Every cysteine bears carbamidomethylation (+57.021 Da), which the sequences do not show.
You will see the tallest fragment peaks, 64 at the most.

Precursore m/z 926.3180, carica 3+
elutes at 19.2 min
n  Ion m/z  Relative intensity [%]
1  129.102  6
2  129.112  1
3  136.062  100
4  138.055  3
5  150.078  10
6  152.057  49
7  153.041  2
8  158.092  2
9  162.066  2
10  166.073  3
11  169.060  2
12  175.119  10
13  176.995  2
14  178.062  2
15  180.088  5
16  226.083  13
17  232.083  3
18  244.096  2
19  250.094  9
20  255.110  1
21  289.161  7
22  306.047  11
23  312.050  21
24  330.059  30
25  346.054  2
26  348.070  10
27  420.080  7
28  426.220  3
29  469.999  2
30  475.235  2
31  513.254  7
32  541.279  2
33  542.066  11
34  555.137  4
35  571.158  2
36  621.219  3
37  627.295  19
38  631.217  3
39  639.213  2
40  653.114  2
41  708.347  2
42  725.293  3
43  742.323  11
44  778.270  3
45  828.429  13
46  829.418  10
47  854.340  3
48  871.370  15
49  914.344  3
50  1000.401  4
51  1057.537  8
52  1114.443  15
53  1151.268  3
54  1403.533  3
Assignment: EGNGNGHEHCS[Phospho]DCENEEDNSHNR
Conf.: 0.90
Elemental formula: C99H146N39O50PS2; Monoisotopic mass: 2775.9260 Da; Error: +2.2 ppm; Explained intensity: 24%; Backbone bonds with an ion: 10 of 22; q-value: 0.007; Protein match: Glycylpeptide N-tetradecanoyltransferase 1 (Nmt1, O70310); Location: 21-43; Species: Mus musculus; Peptide ends: one end was not made by the enzyme
Marked peaks:
m/z 175.119: y1+
m/z 289.161: y2+
m/z 426.220: y3+
m/z 513.254: y4+
m/z 627.295: y5+
m/z 742.323: y6+
m/z 871.370: y7+
m/z 1000.401: y8+
m/z 1114.443: y9+
m/z 1403.533: y11+
m/z 158.092: y1-NH3+
m/z 725.293: y6-NH3+
m/z 854.340: y7-NH3+
m/z 169.060: b2-H2O+
m/z 778.270: b8-NH3+
m/z 914.344: b9-H2O+
m/z 129.112: imm R

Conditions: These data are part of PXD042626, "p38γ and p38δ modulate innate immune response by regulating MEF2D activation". Sampled organism(s): Mus musculus. Proteolysis was carried out with trypsin. Instrument for these spectra: Q Exactive HF.